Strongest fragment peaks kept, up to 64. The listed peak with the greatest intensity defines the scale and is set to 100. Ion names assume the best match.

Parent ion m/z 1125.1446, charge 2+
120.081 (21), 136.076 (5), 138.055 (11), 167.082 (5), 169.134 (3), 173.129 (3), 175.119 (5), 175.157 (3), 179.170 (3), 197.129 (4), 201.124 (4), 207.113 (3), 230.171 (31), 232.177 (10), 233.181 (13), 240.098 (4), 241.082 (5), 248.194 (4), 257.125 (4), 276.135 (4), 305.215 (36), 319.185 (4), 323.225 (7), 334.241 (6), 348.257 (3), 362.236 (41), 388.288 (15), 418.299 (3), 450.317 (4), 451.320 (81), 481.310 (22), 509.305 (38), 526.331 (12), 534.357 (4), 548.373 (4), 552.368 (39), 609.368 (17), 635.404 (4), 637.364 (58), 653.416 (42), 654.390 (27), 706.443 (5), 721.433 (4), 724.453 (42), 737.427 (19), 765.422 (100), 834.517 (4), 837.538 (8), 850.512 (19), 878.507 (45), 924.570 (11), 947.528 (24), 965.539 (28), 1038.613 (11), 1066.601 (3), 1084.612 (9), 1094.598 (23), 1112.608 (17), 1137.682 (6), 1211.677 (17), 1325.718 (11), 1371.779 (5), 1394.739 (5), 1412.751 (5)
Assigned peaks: imm. F at 120.081, internal-IS-CO at 173.129, internal-IS at 201.124, internal-QQ at 257.125, internal-FQ at 276.135, whole tag at 305.215, a(1) at 334.241, b(1) at 362.236, y(1) at 451.320, a(2) at 481.310, b(2) at 509.305, y(2)-H2O at 534.357, y(2) at 552.368, a(3) at 609.368, y(3)-H2O at 635.404, b(3) at 637.364, y(3) at 653.416, y(4)-H2O at 706.443, y(4) at 724.453, a(4) at 737.427, b(4) at 765.422, y(5) at 837.538, a(5) at 850.512, b(5) at 878.507, y(6) at 924.570, b(6)-H2O at 947.528, b(6) at 965.539, y(7) at 1038.613, a(7) at 1084.612, b(7)-H2O at 1094.598, b(7) at 1112.608, y(8) at 1137.682, b(8) at 1211.677, b(9) at 1325.718, y(10) at 1371.779, b(10)-H2O at 1394.739, b(10) at 1412.751
Ranking:
* (+304.21)-GFQQISFVNSIATTK(+304.21) (confidence 0.99)
PTMs: a TMTpro tag on the N-terminus and a TMTpro tag on K15; Elemental formula: C90[13C]14H167N21[15N]4O29; Calculated monoisotopic mass: 2248.2713 Da; Error: +1.5 ppm; Matched intensity: 81%; Bond coverage: 14 of 14; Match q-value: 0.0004; Organism: Mus musculus

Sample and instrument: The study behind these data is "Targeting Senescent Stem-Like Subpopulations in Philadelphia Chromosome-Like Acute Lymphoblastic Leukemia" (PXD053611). The sample analysed here came from Mus musculus. The sample: run type: fraction series; material: leukemia cells from xenograft; health: CRLF2-rearranged Ph-like B-cell acute lymphoblastic leukemia; treatment: ruxolitinib in vivo; extract: TiO2 phosphopeptide enrichment; mixed channels: ruxolitinib 0, 3, 7, 28, 56 days in two xenograft models; fraction: 11. The peptides result from digestion with trypsin. Fragmentation: HCD; instrument: Q Exactive HF.